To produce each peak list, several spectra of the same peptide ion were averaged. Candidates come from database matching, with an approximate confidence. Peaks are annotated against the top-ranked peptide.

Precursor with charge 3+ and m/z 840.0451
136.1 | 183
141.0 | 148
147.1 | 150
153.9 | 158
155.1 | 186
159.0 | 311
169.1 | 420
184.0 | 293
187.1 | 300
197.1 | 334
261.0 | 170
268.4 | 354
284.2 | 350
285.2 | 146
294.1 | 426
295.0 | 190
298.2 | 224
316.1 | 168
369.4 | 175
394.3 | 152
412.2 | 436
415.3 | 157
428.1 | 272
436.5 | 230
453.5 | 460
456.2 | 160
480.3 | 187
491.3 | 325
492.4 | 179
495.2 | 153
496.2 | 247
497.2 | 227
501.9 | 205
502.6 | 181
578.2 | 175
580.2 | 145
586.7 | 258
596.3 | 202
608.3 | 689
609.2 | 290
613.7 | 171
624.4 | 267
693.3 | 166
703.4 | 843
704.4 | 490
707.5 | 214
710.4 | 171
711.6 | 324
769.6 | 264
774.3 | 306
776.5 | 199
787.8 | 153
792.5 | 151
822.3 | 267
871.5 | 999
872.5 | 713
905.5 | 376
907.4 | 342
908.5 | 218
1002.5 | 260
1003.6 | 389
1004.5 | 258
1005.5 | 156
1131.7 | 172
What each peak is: 147.1: y(1), 159.0: imm(W), 480.3: b(5)-H3PO4, 491.3: y(4), 501.9: y(9)++, 578.2: b(5), 608.3: b(6)-H3PO4, 609.2: b(6)-H3PO4 M+1, 703.4: y(6), 704.4: y(6) M+1, 774.3: y(7), 776.5: b(8)-H3PO4, 871.5: y(8), 872.5: y(8) M+1, 905.5: b(9)-H3PO4, 907.4: y(17)++, 1002.5: y(9), 1003.6: b(9), 1131.7: y(10)
Possible peptides:
1) (ac)-AT(ph)PGEQPAEVVSVEMPAPDGWTK	firm
Modified residues: acetylation on the N-terminus and phosphorylation on T2 | Theoretical neutral mass: 2517.1135 Da | Share of listed intensity explained: 42% | Bonds covered: 10 of 22 | Order taken from the database: A1-E5, P7-E9, V10-V13, P18-D19, G20-T22

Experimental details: Species sampled: Zea mays. The method of fragmentation was HCD. Fragments were measured at unit resolution, so match them within 0.5 m/z.